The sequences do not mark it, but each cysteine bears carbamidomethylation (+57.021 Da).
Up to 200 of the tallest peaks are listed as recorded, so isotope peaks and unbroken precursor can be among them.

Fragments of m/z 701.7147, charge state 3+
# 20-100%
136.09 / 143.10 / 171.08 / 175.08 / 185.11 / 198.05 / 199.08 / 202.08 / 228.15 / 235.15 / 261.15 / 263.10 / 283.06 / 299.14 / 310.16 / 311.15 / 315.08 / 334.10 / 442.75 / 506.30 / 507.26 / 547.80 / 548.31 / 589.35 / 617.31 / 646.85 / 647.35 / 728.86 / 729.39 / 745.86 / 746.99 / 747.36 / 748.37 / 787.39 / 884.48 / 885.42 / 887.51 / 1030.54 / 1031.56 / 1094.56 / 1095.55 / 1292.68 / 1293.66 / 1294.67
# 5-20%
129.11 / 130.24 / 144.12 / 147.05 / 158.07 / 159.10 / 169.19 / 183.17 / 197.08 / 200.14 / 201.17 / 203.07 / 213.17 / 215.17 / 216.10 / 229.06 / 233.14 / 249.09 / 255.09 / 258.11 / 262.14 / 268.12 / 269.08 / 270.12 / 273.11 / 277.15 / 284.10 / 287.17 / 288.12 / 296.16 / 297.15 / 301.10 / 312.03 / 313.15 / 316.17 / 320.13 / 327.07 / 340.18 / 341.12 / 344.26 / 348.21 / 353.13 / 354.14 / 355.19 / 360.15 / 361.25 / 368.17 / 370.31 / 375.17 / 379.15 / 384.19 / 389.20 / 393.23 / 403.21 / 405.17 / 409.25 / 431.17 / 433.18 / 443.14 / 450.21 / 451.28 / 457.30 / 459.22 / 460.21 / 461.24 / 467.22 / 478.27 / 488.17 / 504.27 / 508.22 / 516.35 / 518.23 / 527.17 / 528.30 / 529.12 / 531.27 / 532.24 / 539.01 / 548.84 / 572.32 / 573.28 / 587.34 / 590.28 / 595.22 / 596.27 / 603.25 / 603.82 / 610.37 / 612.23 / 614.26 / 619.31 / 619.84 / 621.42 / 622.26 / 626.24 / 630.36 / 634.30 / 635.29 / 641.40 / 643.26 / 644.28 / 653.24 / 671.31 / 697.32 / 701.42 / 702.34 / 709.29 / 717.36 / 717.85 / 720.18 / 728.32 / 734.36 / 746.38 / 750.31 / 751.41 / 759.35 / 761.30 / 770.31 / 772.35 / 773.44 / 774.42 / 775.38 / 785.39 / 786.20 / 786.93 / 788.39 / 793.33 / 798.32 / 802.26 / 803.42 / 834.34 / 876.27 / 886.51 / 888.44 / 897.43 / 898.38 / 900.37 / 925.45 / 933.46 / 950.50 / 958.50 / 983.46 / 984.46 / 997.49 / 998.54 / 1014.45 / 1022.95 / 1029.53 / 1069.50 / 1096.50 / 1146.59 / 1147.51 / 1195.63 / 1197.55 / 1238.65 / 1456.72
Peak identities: 147.05: y1 | 310.16: y2 | 409.25: y3 | 506.30: y4 | 634.30: y5 | 747.36: y6 | 884.48: y7 | 997.49: y8 | 1094.56: y9 | 548.31: y9²⁺ | 1195.63: y10 | 1292.68: y11 | 647.35: y11²⁺ | 171.08: b2 | 228.15: b3 | 315.08: b4 | 610.37: b12²⁺ | 897.43: b17²⁺ | 129.11: y1-H2O | 617.31: y5-NH3 | 729.39: y6-H2O | 368.17: b5-H2O | 467.22: b6-H2O | 793.33: b8-H2O | 143.10: a2 | 136.09: Y immonium
First choice: GIGSAVYYPTPLHLQPVYK - 0.99
Calculated mass: 2102.1201 Da | Precursor error: +1.0 ppm | Matched intensity: 21% | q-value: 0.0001 | Protein match: DegT/DnrJ/EryC1/StrS aminotransferase (Tery_2511, Q111V7) | Protein's organism: Trichodesmium erythraeum

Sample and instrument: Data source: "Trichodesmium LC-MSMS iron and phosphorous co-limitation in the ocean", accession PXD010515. Source organism: Trichodesmium erythraeum IMS101. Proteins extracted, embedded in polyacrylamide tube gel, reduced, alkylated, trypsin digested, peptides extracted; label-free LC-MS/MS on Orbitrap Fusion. Peptides were produced with trypsin as the protease. Instrument used: Orbitrap Fusion. Fragments were measured at unit resolution, so match them within 0.5 m/z.